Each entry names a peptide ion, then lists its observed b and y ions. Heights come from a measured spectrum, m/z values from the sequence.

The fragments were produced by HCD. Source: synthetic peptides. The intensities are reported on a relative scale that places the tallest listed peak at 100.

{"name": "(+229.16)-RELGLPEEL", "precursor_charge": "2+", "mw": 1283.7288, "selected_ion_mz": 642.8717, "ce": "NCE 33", "peaks": [[399.755,17.7,"b5(2+)"],[448.282,17.7,"b6(2+)"],[487.240,41.2,"y4"],[512.803,58.8,"b7(2+)"],[577.324,100.0,"b8(2+)"],[685.419,5.9,"b4"],[798.503,35.3,"b5"],[1024.599,5.9,"b7"]]}

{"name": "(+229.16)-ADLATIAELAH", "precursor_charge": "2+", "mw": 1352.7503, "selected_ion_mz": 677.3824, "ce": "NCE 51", "peaks": [[156.077,100.0,"y1"],[227.114,15.0,"y2"],[301.207,11.0,"b1"],[416.234,68.0,"b2"],[529.318,28.0,"b3"],[600.355,31.0,"b4"],[701.403,25.0,"b5"],[814.487,4.0,"b6"],[885.524,3.0,"b7"]]}

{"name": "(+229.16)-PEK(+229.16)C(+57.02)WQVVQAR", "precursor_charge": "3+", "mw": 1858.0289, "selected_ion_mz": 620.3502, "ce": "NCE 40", "peaks": [[175.119,95.0,"y1"],[246.156,11.0,"y2"],[374.215,14.0,"y3"],[407.265,17.0,"b3(2+)"],[456.266,23.0,"b2"],[473.283,40.0,"y4"],[487.281,44.0,"b4(2+)"],[572.352,19.0,"y5"],[580.320,30.0,"b5(2+)"],[644.350,100.0,"b6(2+)"],[693.884,38.0,"b7(2+)"],[700.410,21.0,"y6"],[702.393,18.0,"y9(2+)"],[743.418,14.0,"b8(2+)"],[766.914,4.0,"y10(2+)"],[807.447,10.0,"b9(2+)"],[842.966,20.0,"b10(2+)"],[886.489,18.0,"y7"],[1046.520,21.0,"y8"],[1159.633,4.0,"b5"],[1287.692,3.0,"b6"],[1403.778,3.0,"y9"]]}

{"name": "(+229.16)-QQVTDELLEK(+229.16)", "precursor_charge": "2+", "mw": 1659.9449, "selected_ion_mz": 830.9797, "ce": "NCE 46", "peaks": [[358.229,100.0,"b1"],[376.276,33.0,"y1"],[486.287,85.0,"b2"],[505.318,19.0,"y2"],[585.356,19.0,"b3"],[618.402,12.0,"y3"],[686.403,7.0,"b4"],[731.486,5.0,"y4"],[801.430,44.0,"b5"],[860.529,4.0,"y5"],[930.473,20.0,"b6"],[975.556,2.0,"y6"],[1043.557,4.0,"b7"],[1076.604,2.0,"y7"]]}

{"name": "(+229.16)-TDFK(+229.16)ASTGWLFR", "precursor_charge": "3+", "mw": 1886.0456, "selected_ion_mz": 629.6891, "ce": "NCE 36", "peaks": [[175.119,91.3,"y1"],[322.187,8.7,"y2"],[331.218,13.0,"b1"],[435.271,4.3,"y3"],[446.245,73.9,"b2"],[475.789,17.4,"b4(2+)"],[511.308,13.0,"b5(2+)"],[554.824,13.0,"b6(2+)"],[605.348,13.0,"b7(2+)"],[621.351,8.7,"y4"],[633.858,69.6,"b8(2+)"],[647.877,8.7,"y9(2+)"],[678.372,13.0,"y5"],[721.411,100.0,"y10(2+)"],[726.898,95.7,"b9(2+)"],[778.925,26.1,"y11(2+)"],[779.420,30.4,"y6"],[783.440,60.9,"b10(2+)"],[856.974,47.8,"b11(2+)"],[937.489,26.1,"y8"],[1266.709,4.3,"b8"]]}

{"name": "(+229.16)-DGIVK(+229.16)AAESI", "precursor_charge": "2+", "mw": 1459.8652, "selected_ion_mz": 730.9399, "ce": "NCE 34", "peaks": [[132.102,2.0,"y1"],[219.134,3.0,"y2"],[345.197,34.0,"b1"],[402.219,10.0,"b2"],[486.318,32.0,"b5(2+)"],[515.303,23.0,"b3"],[521.837,35.0,"b6(2+)"],[557.355,50.0,"b7(2+)"],[614.371,16.0,"b4"],[621.877,100.0,"b8(2+)"],[665.393,43.0,"b9(2+)"],[847.509,14.0,"y6"],[946.577,10.0,"y7"],[971.629,2.0,"b5"],[1059.661,2.0,"y8"],[1113.703,1.0,"b7"],[1116.683,14.0,"y9"]]}

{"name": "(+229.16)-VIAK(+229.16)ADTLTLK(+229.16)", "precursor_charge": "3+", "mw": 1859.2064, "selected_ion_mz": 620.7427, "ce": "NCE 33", "peaks": [[329.239,14.0,"b1"],[376.276,11.0,"y1"],[435.812,5.0,"b4(2+)"],[442.323,6.0,"b2"],[471.331,6.0,"b5(2+)"],[489.360,7.0,"y2"],[513.360,3.0,"b3"],[528.845,100.0,"b6(2+)"],[579.368,11.0,"b7(2+)"],[590.407,12.0,"y3"],[635.910,13.0,"b8(2+)"],[674.434,4.0,"y8(2+)"],[686.434,9.0,"b9(2+)"],[703.492,5.0,"y4"],[709.953,11.0,"y9(2+)"],[742.976,6.0,"b10(2+)"],[766.495,18.0,"y10(2+)"],[804.539,30.0,"y5"],[990.603,2.0,"y7"]]}

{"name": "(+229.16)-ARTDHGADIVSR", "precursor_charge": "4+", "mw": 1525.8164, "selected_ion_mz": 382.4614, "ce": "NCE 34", "peaks": [[175.119,43.0,"y1"],[229.158,2.0,"b2(2+)"],[262.151,56.0,"y2"],[270.819,54.0,"b5(3+)"],[279.682,1.0,"b3(2+)"],[289.826,14.0,"b6(3+)"],[301.207,15.0,"b1"],[313.505,4.0,"b7(3+)"],[337.195,100.0,"b4(2+)"],[351.847,13.0,"b8(3+)"],[361.219,66.0,"y3"],[405.725,17.0,"b5(2+)"],[434.235,44.0,"b6(2+)"],[457.308,1.0,"b2"],[469.754,18.0,"b7(2+)"],[474.303,17.0,"y4"],[527.267,68.0,"b8(2+)"],[583.809,1.0,"b9(2+)"],[589.330,15.0,"y5"],[660.367,1.0,"y6"],[673.383,9.0,"b4"],[717.389,2.0,"y7"]]}

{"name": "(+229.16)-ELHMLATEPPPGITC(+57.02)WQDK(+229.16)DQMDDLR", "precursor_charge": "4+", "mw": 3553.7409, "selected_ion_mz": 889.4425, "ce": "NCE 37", "peaks": [[175.119,22.0,"y1"],[288.203,95.0,"y2"],[305.182,100.0,"b3(2+)"],[359.213,17.0,"b1"],[370.702,75.0,"b4(2+)"],[403.230,18.0,"y3"],[427.244,43.0,"b5(2+)"],[462.762,30.0,"b6(2+)"],[472.297,39.0,"b2"],[513.286,7.0,"b7(2+)"],[518.257,2.0,"y4"],[577.807,5.0,"b8(2+)"],[609.356,87.0,"b3"],[625.324,13.0,"y8(2+)"],[649.297,2.0,"y5"],[682.838,3.0,"y9(2+)"],[736.352,12.0,"y16(3+)"],[740.396,42.0,"b4"],[746.867,4.0,"y10(2+)"],[768.703,30.0,"y17(3+)"],[777.356,25.0,"y6"],[801.054,5.0,"y18(3+)"],[839.906,7.0,"y11(2+)"],[853.480,29.0,"b5"],[892.383,4.0,"y7"],[919.922,7.0,"y12(2+)"],[924.517,22.0,"b6"],[970.446,17.0,"y13(2+)"],[1025.565,7.0,"b7"],[1026.988,4.0,"y14(2+)"],[1055.498,20.0,"y15(2+)"],[1104.025,44.0,"y16(2+)"],[1152.551,43.0,"y17(2+)"],[1153.561,27.0,"b18(2+)"],[1154.608,13.0,"b8"],[1201.078,22.0,"y18(2+)"],[1249.641,14.0,"y8"],[1364.668,3.0,"y9"]]}

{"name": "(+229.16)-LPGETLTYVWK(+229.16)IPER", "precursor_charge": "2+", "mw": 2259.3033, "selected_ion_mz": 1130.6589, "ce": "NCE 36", "peaks": [[175.119,16.0,"y1"],[343.254,100.0,"b1"],[401.214,18.0,"y3"],[497.328,4.0,"b3"],[514.298,7.0,"y4"],[626.371,10.0,"b4"],[710.911,3.0,"y9(2+)"],[727.419,7.0,"b5"],[817.977,5.0,"y11(2+)"],[840.503,5.0,"b6"],[871.556,5.0,"y5"],[874.013,9.0,"b11(2+)"],[930.555,8.0,"b12(2+)"],[941.551,4.0,"b7"],[959.535,41.0,"y14(2+)"],[1043.603,4.0,"b14(2+)"],[1057.636,9.0,"y6"],[1156.704,7.0,"y7"],[1319.767,6.0,"y8"],[1420.815,8.0,"y9"],[1918.064,5.0,"y14"]]}

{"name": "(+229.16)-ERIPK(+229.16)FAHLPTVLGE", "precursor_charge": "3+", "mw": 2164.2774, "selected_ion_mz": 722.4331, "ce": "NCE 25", "peaks": [[148.060,8.6,"y1"],[205.082,14.3,"y2"],[318.166,11.4,"y3"],[417.234,2.9,"y4"],[615.335,42.9,"y6"],[650.911,5.7,"b7(2+)"],[719.440,42.9,"b8(2+)"],[728.419,5.7,"y7"],[775.982,100.0,"b9(2+)"],[875.032,8.6,"b11(2+)"],[924.567,14.3,"b12(2+)"],[981.109,8.6,"b13(2+)"]]}

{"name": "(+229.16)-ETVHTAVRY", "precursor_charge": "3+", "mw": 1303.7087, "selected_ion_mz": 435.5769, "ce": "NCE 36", "peaks": [[182.081,4.0,"y1"],[338.182,4.0,"y2"],[348.698,8.0,"b4(2+)"],[359.213,28.0,"b1"],[373.701,4.0,"y6(2+)"],[399.221,5.0,"b5(2+)"],[434.740,1.0,"b6(2+)"],[437.251,7.0,"y3"],[460.260,100.0,"b2"],[484.274,2.0,"b7(2+)"],[508.288,32.0,"y4"],[559.329,67.0,"b3"],[609.336,64.0,"y5"],[696.388,2.0,"b4"],[746.394,12.0,"y6"]]}

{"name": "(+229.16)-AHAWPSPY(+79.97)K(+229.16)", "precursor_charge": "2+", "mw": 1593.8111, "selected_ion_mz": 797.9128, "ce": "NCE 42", "peaks": [[301.207,62.0,"b1"],[376.276,37.0,"y1"],[402.199,1.0,"y4(2+)"],[438.266,100.0,"b2"],[450.725,1.0,"y5(2+)"],[509.303,98.0,"b3"],[619.305,5.0,"y2"],[695.383,28.0,"b4"],[716.358,60.0,"y3"],[792.435,2.0,"b5"],[803.390,19.0,"y4"],[879.467,3.0,"b6"],[900.443,37.0,"y5"],[1086.522,5.0,"y6"]]}